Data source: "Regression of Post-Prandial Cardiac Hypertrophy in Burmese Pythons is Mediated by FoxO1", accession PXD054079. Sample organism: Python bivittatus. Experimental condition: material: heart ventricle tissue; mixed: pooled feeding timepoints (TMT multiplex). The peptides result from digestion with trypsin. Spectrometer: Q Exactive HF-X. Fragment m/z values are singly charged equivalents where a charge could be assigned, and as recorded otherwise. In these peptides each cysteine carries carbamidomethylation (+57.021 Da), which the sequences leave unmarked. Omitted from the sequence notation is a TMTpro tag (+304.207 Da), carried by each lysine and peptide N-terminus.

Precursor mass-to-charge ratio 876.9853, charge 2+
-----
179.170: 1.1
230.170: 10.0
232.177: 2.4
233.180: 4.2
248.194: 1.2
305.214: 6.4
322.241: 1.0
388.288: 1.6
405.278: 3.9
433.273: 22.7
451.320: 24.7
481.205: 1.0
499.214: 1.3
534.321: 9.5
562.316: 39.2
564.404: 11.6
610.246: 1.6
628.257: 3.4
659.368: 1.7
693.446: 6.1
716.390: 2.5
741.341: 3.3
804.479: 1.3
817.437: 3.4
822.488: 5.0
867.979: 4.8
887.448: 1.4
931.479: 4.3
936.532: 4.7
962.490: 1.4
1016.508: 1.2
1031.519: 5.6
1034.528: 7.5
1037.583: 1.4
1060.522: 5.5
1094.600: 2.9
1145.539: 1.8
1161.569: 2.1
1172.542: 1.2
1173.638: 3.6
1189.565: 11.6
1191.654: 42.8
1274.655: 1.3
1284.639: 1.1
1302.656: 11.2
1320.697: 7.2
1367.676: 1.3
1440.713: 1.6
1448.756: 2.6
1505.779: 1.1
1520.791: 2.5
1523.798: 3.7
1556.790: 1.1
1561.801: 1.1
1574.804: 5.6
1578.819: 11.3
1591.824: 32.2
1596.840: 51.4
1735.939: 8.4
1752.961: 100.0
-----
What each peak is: y(1) 451.32, y(2) 564.40, y(3) 693.45, y(4) 822.49, y(5) 936.53, y(6) 1037.58, y(7) 1094.60, y(8) 1191.65, y(9) 1320.70, b(1) 433.27, b(2) 562.32, b(3) 659.37, b(4) 716.39, b(5) 817.44, b(6) 931.48, b(7) 1060.52, b(8) 1189.57, b(9) 1302.66, y(4)-H2O 804.48, y(8)-H2O 1173.64, b(8)-NH3 1172.54, b(9)-H2O 1284.64, a(1) 405.28, a(2) 534.32, a(8) 1161.57, a(9) 1274.66, precursor-H2O^2 867.98, precursor 1752.96, int. PGTNE 499.21, int. PGTNEE 628.26, tag ion 305.21
Sequence: QEPGTNEEIK
Estimated confidence: very strong, 99%
PTMs: only the fixed ones | Molecular formula: C63[13C]14H127N15[15N]4O26 | Precursor error: +0.6 ppm | Share of listed intensity explained: 67% | Bonds covered: 9 of 9 | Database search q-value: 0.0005 | Protein: Glutathione peroxidase (GPX4, A0A9F2R3F2) | Location: 105-114